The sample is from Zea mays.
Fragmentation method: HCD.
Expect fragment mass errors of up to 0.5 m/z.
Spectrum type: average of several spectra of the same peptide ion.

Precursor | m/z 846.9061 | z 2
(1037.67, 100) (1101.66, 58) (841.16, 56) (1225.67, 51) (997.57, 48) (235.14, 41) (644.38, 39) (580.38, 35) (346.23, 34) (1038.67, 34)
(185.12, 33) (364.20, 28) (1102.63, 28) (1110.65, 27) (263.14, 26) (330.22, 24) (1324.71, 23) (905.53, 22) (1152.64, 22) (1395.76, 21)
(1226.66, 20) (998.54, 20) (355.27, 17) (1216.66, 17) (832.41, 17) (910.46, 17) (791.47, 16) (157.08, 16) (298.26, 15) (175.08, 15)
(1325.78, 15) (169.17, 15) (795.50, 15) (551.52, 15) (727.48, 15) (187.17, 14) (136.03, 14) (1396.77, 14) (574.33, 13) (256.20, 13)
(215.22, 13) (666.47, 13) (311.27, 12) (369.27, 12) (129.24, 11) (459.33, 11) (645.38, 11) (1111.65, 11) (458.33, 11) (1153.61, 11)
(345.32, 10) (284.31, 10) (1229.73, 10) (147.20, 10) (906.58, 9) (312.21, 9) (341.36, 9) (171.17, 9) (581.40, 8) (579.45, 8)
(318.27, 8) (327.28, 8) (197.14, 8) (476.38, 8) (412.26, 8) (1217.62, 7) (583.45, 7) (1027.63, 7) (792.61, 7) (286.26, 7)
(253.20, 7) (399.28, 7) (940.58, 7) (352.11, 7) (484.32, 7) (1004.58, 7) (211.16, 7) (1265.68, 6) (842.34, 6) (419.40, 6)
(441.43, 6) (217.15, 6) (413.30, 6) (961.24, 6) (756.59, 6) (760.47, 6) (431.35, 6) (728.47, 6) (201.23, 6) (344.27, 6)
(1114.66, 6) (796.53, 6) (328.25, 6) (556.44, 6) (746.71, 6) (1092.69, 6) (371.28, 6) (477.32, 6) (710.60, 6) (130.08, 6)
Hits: {"DFTLDPVNFPAGPM[Oxidation]R": "high"}
Modifications: oxidation on M14
Formula: C76H113N19O23S
Monoisotopic mass: 1691.7977 Da
Explained intensity: 30%
Order not shown by the fragments: D1-F2, P10-A11, P13-M14
Interpreted peaks: y1-H2O 157.08 | y1 175.08 | a2 235.14 | b2 263.14 | b3-H2O 346.23 | b3 364.20 | y3 419.40 | y4-H2O 458.33 | b4-H2O 459.33 | y4 476.38 | b4 477.32 | y10(2+) 551.52 | b5-H2O 574.33 | y6 644.38 | y6 isotope 645.38 | a7 760.47 | y7 791.47 | y7 isotope 792.61 | y8 905.53 | y8 isotope 906.58 | y9 1004.58 | y10 1101.66 | y10 isotope 1102.63 | y11 1216.66 | b11 1217.62